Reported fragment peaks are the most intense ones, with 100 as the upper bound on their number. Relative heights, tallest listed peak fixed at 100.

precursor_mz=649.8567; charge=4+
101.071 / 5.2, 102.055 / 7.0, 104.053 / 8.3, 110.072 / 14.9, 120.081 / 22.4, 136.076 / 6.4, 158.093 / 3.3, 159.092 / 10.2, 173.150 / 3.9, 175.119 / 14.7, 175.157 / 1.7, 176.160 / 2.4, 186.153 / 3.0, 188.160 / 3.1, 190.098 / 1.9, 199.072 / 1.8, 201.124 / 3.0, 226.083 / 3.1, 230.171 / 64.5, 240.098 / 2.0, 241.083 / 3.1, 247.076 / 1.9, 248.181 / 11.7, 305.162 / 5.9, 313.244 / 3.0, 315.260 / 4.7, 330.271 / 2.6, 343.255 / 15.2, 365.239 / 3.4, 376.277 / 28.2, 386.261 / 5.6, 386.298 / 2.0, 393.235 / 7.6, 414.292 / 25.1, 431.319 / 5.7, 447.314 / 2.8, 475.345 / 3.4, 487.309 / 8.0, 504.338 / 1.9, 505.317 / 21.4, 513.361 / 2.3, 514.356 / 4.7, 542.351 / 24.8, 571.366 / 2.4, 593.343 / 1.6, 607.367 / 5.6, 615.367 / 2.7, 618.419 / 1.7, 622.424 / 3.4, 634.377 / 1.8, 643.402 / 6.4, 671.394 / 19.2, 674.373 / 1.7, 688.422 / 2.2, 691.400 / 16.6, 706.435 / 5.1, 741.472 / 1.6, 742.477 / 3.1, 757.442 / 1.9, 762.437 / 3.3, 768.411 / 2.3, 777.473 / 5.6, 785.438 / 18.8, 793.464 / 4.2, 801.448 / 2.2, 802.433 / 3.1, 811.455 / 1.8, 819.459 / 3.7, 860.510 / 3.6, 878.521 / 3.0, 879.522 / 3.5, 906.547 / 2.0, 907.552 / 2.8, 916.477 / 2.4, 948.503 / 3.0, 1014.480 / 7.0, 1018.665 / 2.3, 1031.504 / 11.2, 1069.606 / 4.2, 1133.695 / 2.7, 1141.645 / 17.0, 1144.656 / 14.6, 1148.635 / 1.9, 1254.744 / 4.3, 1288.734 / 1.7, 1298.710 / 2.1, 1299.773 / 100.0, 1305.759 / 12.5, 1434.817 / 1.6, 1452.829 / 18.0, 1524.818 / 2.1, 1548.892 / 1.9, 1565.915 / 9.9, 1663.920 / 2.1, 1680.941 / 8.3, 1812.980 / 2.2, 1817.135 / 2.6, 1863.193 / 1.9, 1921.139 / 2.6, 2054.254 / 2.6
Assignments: immonium Q 101.071 | immonium E 102.055 | immonium M 104.053 | immonium F 120.081 | immonium W 159.092 | tag ion 230.171 | internal-MD 247.076 | a1 315.260 | b1 343.255 | y1 376.277 | a2 386.298 | b2 414.292 | y2-H2O 487.309 | y2 505.317 | a3 514.356 | b3 542.351 | internal-K(tmt)EQ 615.367 | internal-LFK(tmt) 618.419 | internal-FK(tmt)E 634.377 | a4 643.402 | b4 671.394 | y3-NH3 674.373 | y3 691.400 | a5 757.442 | internal-FK(tmt)EQ 762.437 | b5-NH3 768.411 | b5 785.438 | y4-H2O 801.448 | y4-NH3 802.433 | y4 819.459 | b6 916.477 | y5 948.503 | b7-NH3 1014.480 | b7 1031.504 | y6-NH3 1288.734 | prec^2+ 1298.710 | y6 1305.759 | y7-H2O 1434.817 | y7 1452.829 | y8-NH3 1548.892 | y8 1565.915 | y9-NH3 1663.920 | y9 1680.941
Assignment: (tmt)-LAQENMDLFK(tmt)EQWEK(tmt), probability 99%
Precursor error: +0.1 ppm; Intensity explained: 56%; Bond coverage: 14 of 14; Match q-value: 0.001; Species: Homo sapiens; Stretches of unproven order: none

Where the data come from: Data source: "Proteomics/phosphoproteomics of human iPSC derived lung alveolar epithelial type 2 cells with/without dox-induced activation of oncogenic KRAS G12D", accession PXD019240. The sample under study is from Homo sapiens. Experimental condition: strain: iPSC line with NKX2-1 GFP and SFTPC tdTomato reporters; material: iPSC-derived alveolar epithelial type 2 cells; genotype: doxycycline-inducible KRAS G12D in AAVS1; extract: whole proteome; tmt mix: doxycycline vs vehicle. Proteolysis: trypsin. Acquired on Q Exactive HF-X. Fragments with a clear isotope pattern were recalculated as singly charged ions.